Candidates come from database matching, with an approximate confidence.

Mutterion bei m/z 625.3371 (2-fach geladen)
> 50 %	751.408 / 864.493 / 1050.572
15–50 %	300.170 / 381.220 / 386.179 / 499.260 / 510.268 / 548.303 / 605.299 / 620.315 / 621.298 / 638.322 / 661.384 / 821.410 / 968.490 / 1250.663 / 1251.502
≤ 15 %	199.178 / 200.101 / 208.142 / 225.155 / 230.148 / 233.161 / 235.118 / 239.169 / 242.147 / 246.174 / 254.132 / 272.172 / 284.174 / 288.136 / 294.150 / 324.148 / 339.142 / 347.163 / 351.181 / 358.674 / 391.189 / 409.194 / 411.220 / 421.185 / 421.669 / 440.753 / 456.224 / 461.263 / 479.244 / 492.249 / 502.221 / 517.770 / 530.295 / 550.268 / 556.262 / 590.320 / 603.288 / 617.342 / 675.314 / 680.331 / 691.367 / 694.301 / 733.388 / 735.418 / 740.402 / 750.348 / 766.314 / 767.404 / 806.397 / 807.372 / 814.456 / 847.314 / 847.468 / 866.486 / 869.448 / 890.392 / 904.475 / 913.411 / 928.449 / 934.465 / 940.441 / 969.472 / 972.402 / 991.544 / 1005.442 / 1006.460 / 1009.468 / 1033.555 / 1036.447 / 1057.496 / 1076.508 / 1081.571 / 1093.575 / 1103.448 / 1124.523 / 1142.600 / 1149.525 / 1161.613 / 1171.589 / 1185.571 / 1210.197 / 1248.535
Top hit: AQWLIQEPHK
Est. probability: 0.99
Modified residues: none; Formula: C58H88N16O15; Theoretical neutral mass: 1248.6615 Da; Error: -1.5 ppm; Explained intensity: 47%; From protein: Adenosine kinase (Adk, P55264); Taxon: Mus musculus; Observed mass: 1248.660 Da; Cleavage: one end was not made by the enzyme
Ion assignments: 200.101: b2+ | 235.118: int PH | 242.147: int IQ | 284.174: y2+ | 300.170: int WL | 381.220: y3+ | 386.179: b3+ | 492.249: y4-H2O+ | 499.260: b4+ | 510.268: y4+ | 620.315: y5-H2O+ | 621.298: y5-NH3+ | 638.322: y5+ | 733.388: y6-H2O+ | 740.402: b6+ | 751.408: y6+ | 847.468: y7-NH3+ | 864.493: y7+ | 869.448: b7+ | 1033.555: y8-NH3+ | 1050.572: y8+ | 1161.613: y9-NH3+

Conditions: The biological source of the sample is Mus musculus. The study asks how loss of the transmembrane protein TMEM232 causes immotile, malformed sperm and male infertility in mice. Sperm from caudal epididymides of three Tmem232 knockout and three wild-type adult mice were compared by TMT-labelled quantitative proteomics. Sample details: material: sperm from caudal epididymis; time: 8 weeks old; multiplexed genotypes: Tmem232 knockout and wild type. The digestion used trypsin. These spectra were measured on timsTOF Pro. Multiply charged fragments may be listed at their singly charged m/z, since the data were charge-deconvoluted.